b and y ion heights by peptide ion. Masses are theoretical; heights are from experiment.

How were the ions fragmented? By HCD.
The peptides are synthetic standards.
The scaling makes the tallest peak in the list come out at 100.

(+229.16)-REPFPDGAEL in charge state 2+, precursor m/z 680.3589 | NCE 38
132.102 6 "y_1"
261.145 2 "y_2"
386.271 8 "b_1"
428.748 7 "b_5++"
486.261 100 "b_6++"
514.772 23 "b_7++"
550.290 18 "b_8++"
614.812 23 "b_9++"
759.435 6 "b_4"
845.404 1 "y_8"
971.515 4 "b_6"
1028.536 3 "b_7"
1099.573 2 "b_8"
1228.616 1 "b_9"

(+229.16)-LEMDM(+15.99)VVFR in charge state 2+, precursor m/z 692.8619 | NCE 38
175.119 75 "y_1"
322.187 11 "y_2"
343.254 39 "b_1"
421.256 8 "y_3"
472.297 40 "b_2"
520.324 11 "y_4"
667.360 9 "y_5"
718.364 100 "b_4"
865.400 17 "b_5"
913.427 2 "y_7"
964.468 8 "b_6"
1042.470 1 "y_8"
1063.536 3 "b_7"

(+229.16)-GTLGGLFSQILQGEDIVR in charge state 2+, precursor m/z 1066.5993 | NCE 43
175.119 92 "y_1"
274.187 15 "y_2"
287.192 38 "b_1"
387.271 100 "y_3"
388.239 69 "b_2"
501.323 30 "b_3"
502.298 28 "y_4"
558.345 28 "b_4"
615.366 75 "b_5"
631.341 9 "y_5"
688.362 13 "y_6"
728.450 85 "b_6"
816.421 14 "y_7"
875.519 28 "b_7"
929.505 12 "y_8"
962.551 15 "b_8"
1042.589 14 "y_9"
1090.609 37 "b_9"
1257.680 14 "y_11"
1404.748 17 "y_12"

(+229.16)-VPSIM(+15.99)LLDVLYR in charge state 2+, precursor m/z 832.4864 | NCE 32
175.119 9 "y_1"
329.239 100 "b_1"
338.182 1 "y_2"
426.291 1 "b_2"
451.266 2 "y_3"
513.323 2 "b_3"
550.335 31 "y_4"
626.407 4 "b_4"
665.362 3 "y_5"
668.371 12 "y_11++"
773.443 3 "b_5"
778.446 3 "y_6"
886.527 1 "b_6"
891.530 4 "y_7"
999.611 1 "b_7"
1038.565 3 "y_8"
1114.638 9 "b_8"
1151.649 1 "y_9"
1213.706 2 "b_9"
1238.681 1 "y_10"
1326.790 2 "b_10"
1335.734 41 "y_11"
1489.854 1 "b_11"

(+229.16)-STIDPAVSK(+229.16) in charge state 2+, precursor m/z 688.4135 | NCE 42
317.202 23 "b_1"
376.276 27 "y_1"
418.250 37 "b_2"
463.308 35 "y_2"
531.334 13 "b_3"
562.376 17 "y_3"
633.413 9 "y_4"
646.361 100 "b_4"
730.466 81 "y_5"
743.414 3 "b_5"
814.451 12 "b_6"
845.493 7 "y_6"
913.519 6 "b_7"
958.577 3 "y_7"
1000.551 1 "b_8"
1059.625 2 "y_8"

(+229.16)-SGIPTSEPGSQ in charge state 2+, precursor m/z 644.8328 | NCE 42
147.076 37 "y_1"
234.108 35 "y_2"
291.130 9 "y_3"
317.202 13 "b_1"
374.224 72 "b_2"
388.183 52 "y_4"
487.308 100 "b_3"
584.361 3 "b_4"
685.408 9 "b_5"
772.440 8 "b_6"
901.483 8 "b_7"